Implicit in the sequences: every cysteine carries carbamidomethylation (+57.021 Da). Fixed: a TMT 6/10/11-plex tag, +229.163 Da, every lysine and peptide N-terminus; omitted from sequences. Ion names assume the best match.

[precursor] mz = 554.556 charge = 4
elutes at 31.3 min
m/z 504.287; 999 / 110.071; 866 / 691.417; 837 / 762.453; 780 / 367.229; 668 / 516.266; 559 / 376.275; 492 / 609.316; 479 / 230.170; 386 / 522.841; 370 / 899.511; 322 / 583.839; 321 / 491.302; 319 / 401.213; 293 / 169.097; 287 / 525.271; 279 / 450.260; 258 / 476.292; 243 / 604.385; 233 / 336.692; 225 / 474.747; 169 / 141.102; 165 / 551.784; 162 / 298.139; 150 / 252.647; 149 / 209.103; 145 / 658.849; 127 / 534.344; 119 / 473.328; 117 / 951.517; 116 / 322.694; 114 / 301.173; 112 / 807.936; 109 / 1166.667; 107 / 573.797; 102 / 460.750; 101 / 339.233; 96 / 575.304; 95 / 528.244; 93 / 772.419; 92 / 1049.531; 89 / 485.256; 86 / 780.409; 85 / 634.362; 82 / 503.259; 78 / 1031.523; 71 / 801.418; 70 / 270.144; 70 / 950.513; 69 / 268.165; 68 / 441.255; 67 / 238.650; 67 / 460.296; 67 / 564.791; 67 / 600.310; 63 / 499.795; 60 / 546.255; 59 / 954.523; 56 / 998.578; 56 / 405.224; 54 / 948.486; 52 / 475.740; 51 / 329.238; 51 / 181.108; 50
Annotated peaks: y1+ 376.28, y2+ 491.30, y3+ 604.39, y4+ 691.42, y5+ 762.45, y6+ 899.51, y6++ 450.26, y7+ 998.58, y7++ 499.80, y9+ 1166.67, y9++ 583.84, y10++ 634.36, y12++ 772.42, y13++ 807.94, b1+ 367.23, b2+ 504.29, b2++ 252.65, b3++ 301.17, b4++ 336.69, b5+ 801.42, b5++ 401.21, b6+ 948.49, b6++ 474.75, b7+ 1049.53, b7++ 525.27, b8++ 573.80, b9++ 609.32, b10++ 658.85, b11+++ 485.26, y6-H2O++ 441.26, b7-H2O+ 1031.52, b7-H2O++ 516.27, b8-H2O++ 564.79, b9-H2O++ 600.31, a1+ 339.23, a2+ 476.29, internal-PA-CO 141.10, internal-PA 169.10, internal-HA-CO 181.11, internal-HA 209.10, internal-PAV 268.17, internal-TPA 270.14, internal-PAE 298.14, internal-PAVH 405.22, internal-PAEFT 546.26, imm H 110.07, intact tag 230.17
First choice: HHPAEFTPAVHASLDK
Match confidence: 0.99
PTMs: only the fixed ones; Matched intensity: 86%; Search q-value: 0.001; Precursor neutral mass: 2214.195 Da; Peptide ends: one end was not made by the enzyme

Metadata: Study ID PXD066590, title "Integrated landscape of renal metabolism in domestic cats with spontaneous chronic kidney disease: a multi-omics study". Sample organism: Felis catus. The sample: material: kidney cortex. Protease: trypsin. Note that the instrument was Orbitrap Fusion Lumos.